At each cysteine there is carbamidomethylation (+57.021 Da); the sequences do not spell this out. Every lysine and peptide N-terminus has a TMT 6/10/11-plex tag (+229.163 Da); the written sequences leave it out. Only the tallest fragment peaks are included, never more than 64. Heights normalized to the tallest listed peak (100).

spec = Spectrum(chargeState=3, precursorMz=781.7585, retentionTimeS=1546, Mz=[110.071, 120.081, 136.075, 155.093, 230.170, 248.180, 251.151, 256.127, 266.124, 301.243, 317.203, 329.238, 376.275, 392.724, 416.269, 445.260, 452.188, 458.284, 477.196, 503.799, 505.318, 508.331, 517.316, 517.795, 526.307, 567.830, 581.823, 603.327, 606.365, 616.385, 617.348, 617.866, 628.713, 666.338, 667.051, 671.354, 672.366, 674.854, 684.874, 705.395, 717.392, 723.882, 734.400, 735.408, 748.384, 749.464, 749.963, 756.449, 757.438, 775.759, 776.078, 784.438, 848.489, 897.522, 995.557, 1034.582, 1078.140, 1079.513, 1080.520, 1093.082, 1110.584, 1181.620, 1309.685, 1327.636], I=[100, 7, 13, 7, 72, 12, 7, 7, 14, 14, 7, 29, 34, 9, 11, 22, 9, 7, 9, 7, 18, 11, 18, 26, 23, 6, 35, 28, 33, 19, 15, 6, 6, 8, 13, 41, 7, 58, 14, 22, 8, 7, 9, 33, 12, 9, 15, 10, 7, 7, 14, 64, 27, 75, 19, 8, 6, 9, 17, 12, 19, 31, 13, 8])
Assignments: 376.275 = y1, 505.318 = y2, 606.365 = y3, 735.408 = y4, 848.489 = y5, 995.557 = y6, 1110.584 = y7, 1181.620 = y8, 1309.685 = y9, 317.203 = b1, 445.260 = b2, 671.354 = b4, 784.438 = b5, 897.522 = b6, 1034.582 = b7, 517.795 = b7^2, 581.823 = b8^2, 617.348 = b9^2, 674.854 = b10^2, 748.384 = b11^2, 717.392 = y4-H2O, 666.338 = b10-NH3^2, 775.759 = precursor-H2O^3, 776.078 = precursor-NH3^3, 251.151 = LH internal, 266.124 = HQ internal, 452.188 = HQAD internal, 110.071 = imm. H, 120.081 = imm. F, 230.170 = cleaved tag
Peptide call: SQPEILHQADFLETEK
Conf.: very strong, 99%
Mods: only the fixed ones
Calculated mass: 2342.2524 Da
Mass error: +0.6 ppm
Matched intensity: 68%
Protein match: CD166 antigen (ALCAM, P42292)
Residues: 141-156
Order taken from the database: P3-E4

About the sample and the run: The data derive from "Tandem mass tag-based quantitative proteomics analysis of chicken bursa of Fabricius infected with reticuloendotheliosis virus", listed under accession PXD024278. Sample: Gallus gallus. Recorded for this sample: strain: specific-pathogen-free chicken; material: bursa of Fabricius; fraction: 5. Enzyme used for proteolysis: trypsin. Acquisition: HCD on Q Exactive Plus.